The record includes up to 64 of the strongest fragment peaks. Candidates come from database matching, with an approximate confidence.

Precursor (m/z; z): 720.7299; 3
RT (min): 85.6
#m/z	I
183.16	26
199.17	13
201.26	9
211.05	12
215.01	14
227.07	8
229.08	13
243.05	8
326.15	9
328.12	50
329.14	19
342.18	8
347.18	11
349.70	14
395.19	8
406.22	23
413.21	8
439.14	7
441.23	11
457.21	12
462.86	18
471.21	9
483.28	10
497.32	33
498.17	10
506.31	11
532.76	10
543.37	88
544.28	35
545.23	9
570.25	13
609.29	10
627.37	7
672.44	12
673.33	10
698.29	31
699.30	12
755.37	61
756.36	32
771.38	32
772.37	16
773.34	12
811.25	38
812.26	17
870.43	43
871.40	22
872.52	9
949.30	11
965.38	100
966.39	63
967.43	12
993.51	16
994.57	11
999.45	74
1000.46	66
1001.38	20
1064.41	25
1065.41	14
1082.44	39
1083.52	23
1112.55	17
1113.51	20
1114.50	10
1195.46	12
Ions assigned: {"349.70": "b6++", "406.22": "b7++", "462.86": "b8++", "471.21": "a4+", "483.28": "y9++", "506.31": "b9++", "532.76": "b10-H2O++", "543.37": "y5+", "544.28": "y5+ isotope", "609.29": "b5-H2O+", "627.37": "b5+", "698.29": "b6+", "699.30": "b6+ isotope", "755.37": "y7+", "756.36": "y7+ isotope", "811.25": "b7+", "812.26": "b7+ isotope", "965.38": "y9+", "966.39": "y9+ isotope", "993.51": "b9-H2O+", "994.57": "b9-H2O+ isotope", "1082.44": "b10+", "1083.52": "b10+ isotope", "1195.46": "b11+"}
Best hit: HPYTQALLSAIPIPDPEVAK
Estimated confidence: 98%
Mass error: +2.4 ppm
Matched intensity: 49%
Bonds covered: 9 of 19
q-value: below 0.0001
Organism: Filifactor alocis
Residues whose order the peaks leave open: H1-Q5, P12-I13, P14-D15, P16-K20

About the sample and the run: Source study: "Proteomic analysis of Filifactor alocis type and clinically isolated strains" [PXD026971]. Organism of origin: Filifactor alocis. Sample details: material: cells; medium: fastidious anaerobe agar; time: 3 days; extract: tryptic digest (PreOmics iST). Digestion protease: trypsin. The instrument was Orbitrap Fusion, and the fragmentation method was HCD. Fragment masses are of low resolution, good to about 0.5 m/z.